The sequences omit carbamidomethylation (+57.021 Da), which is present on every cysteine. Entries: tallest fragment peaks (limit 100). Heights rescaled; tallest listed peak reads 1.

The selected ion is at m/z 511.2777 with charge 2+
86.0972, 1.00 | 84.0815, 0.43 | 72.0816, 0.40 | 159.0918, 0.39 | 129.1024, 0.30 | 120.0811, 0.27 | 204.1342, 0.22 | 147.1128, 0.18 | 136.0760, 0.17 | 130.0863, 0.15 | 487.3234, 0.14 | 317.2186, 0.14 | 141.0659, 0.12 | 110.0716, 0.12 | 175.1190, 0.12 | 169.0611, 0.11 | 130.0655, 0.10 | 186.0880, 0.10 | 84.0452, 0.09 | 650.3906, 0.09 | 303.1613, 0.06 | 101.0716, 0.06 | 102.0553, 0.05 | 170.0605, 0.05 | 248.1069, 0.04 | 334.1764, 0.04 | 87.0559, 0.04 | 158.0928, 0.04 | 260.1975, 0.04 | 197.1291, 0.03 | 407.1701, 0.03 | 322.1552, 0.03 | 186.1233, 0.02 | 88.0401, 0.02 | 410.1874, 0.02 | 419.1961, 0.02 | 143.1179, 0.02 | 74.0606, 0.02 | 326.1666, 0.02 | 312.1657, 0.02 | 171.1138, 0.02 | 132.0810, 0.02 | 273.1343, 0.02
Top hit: ANWYGLLGK (confident, 99%)
Mods: none | Elemental formula: C49H72N12O12 | Monoisotopic mass: 1020.5393 Da | Precursor mass error: +1.5 ppm | Matched intensity: 68% | Backbone bonds with an ion: 6 of 8 | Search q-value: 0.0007 | Measured neutral mass: 1020.541 Da | Stretches of unproven order: A1-N2, G5-L6
Marked peaks: K-NH3 immonium = 84.0815, L/I immonium = 86.0972, N immonium = 87.0559, y1-H2O = 129.1024, y1-NH3 = 130.0863, Y immonium = 136.0760, int GL-CO = 143.1179, y1 = 147.1128, a2 = 158.0928, W immonium = 159.0918, b2-NH3 = 169.0611, int GL = 171.1138, b2 = 186.0880, y2-H2O = 186.1233, y2 = 204.1342, y3 = 317.2186, int YGL = 334.1764, int WYG = 407.1701, y5 = 487.3234, y6 = 650.3906

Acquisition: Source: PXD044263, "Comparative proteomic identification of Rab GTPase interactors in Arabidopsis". Sample source (organism): Arabidopsis thaliana. Enzyme: trypsin. Mass spectrometer used: Q Exactive.